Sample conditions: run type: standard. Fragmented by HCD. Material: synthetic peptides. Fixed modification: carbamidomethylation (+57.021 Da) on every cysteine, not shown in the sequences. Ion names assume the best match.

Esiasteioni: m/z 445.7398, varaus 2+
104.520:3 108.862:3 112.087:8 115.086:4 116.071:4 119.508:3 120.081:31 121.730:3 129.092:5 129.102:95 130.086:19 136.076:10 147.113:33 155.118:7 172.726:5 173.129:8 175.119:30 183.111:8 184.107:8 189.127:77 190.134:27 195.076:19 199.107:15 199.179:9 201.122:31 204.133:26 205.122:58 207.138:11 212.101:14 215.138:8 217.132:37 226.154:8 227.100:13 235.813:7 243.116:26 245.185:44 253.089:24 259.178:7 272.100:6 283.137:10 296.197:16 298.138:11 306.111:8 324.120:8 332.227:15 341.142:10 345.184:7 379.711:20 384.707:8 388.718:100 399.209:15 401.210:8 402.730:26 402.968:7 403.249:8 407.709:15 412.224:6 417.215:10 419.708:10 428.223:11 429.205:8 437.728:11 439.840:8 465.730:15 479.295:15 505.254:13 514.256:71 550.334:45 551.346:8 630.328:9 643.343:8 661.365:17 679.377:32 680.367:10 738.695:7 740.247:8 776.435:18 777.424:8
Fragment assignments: y1 +K (147.113); y2 +G (204.133); y3 +K (332.227); y4 +F (479.295); y5 +A (550.334); y6 +E (679.377); y7 +P (776.435); y7++ (388.718); b2 +NP (212.101); b3 +E (341.142); y1-H2O (129.102); y1-NH3 (130.086); y6-H2O (661.365); y7-H2O++ (379.711); b2-NH3 (195.076); b3-NH3 (324.120); a2 (184.107); internal PEA (298.138); Imm-F (120.081)
First choice: NPEAFKGK (near certain)
Theoretical neutral mass: 889.4658 Da
Backbone bonds with an ion: 7 of 7
Order not shown by the fragments: none